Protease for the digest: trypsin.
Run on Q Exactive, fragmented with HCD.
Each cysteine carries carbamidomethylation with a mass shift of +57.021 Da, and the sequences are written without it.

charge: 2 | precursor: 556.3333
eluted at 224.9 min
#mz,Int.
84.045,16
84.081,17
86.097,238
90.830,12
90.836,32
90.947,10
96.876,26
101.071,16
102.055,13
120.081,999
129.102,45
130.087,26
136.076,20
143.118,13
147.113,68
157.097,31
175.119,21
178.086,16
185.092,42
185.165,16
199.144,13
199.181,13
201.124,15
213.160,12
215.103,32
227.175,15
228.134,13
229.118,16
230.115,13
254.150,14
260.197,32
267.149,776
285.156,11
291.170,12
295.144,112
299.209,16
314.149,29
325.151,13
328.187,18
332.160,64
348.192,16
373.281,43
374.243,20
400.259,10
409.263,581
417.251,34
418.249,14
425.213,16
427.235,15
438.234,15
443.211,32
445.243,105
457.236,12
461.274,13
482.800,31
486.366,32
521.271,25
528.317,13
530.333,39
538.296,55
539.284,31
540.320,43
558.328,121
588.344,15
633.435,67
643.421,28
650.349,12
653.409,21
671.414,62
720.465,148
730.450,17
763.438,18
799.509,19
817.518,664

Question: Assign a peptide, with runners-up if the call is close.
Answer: FFPSFLLLK
Conf.: confident, 99%

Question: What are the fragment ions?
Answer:
147.113 → y1
260.197 → y2
373.281 → y3
486.366 → y4
633.435 → y5
720.465 → y6
817.518 → y7
409.263 → y7++
482.800 → y8++
295.144 → b2
129.102 → y1-H2O
130.087 → y1-NH3
799.509 → y7-H2O
400.259 → y7-H2O++
267.149 → a2
157.097 → PS-CO internal
185.092 → PS internal
199.181 → LL-CO internal
227.175 → LL internal
314.149 → FPS-H2O internal
332.160 → FPS internal
348.192 → SFL internal
374.243 → FLL internal
445.243 → PSFL internal
461.274 → SFLL internal
558.328 → PSFLL internal
671.414 → PSFLLL internal
84.081 → imm K-NH3
86.097 → imm L/I
120.081 → imm F